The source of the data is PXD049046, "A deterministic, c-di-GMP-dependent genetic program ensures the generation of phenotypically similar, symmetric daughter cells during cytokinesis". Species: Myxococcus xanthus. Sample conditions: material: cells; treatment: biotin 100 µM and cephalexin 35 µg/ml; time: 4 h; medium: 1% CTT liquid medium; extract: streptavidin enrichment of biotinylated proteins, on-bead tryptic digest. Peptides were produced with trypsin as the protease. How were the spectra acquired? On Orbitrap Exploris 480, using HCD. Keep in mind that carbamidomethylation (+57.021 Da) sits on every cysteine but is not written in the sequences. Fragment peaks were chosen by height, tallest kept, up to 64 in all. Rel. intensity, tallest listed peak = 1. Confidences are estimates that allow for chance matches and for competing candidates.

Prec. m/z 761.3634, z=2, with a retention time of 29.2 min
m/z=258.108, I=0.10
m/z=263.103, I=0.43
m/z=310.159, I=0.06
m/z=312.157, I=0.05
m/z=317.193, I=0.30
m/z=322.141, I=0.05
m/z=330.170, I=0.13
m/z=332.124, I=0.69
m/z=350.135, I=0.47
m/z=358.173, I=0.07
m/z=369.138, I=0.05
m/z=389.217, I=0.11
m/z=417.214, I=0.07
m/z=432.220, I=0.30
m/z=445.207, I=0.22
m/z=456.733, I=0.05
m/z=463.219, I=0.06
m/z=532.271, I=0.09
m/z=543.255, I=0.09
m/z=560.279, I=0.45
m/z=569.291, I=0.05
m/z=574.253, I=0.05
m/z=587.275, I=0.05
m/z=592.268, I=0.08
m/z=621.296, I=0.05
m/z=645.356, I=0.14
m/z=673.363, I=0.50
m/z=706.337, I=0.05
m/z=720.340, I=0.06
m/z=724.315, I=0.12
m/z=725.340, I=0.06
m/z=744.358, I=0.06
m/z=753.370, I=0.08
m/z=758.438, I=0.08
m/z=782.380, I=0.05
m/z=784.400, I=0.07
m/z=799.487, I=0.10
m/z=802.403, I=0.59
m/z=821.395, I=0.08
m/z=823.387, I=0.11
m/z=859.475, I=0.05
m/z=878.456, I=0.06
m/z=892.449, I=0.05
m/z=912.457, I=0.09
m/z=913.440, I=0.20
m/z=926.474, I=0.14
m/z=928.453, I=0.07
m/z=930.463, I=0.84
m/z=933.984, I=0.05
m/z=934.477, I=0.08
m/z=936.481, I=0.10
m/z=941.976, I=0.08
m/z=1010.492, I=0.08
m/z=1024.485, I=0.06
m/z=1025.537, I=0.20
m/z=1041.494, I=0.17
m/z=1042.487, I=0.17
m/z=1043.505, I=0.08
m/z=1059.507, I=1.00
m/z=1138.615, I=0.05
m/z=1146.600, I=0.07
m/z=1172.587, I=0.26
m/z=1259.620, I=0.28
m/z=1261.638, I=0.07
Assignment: DFSLEQELQDAAR
ID confidence: confident
Other contenders: none
Mods: none
Calculated mass: 1520.7107 Da
Precursor mass error: +1.0 ppm
Explained intensity: 70%
Cleavages seen: 9 of 12
Neutral mass: 1520.712 Da
Residues the ladder does not order: D1-F2, A11-R13
Identified fragments:
mz,ion
258.11,int. EQ
263.10,b2
317.19,y3
322.14,a3
332.12,b3-H2O
350.14,b3
432.22,y4
445.21,b4-H2O
456.73,y8-H2O^2+
463.22,b4
543.26,y5-NH3
560.28,y5
574.25,b5-H2O
673.36,y6
784.40,y7-H2O
802.40,y7
912.46,y8-H2O
913.44,y8-NH3
930.46,y8
1041.49,y9-H2O
1042.49,y9-NH3
1059.51,y9
1172.59,y10
1259.62,y11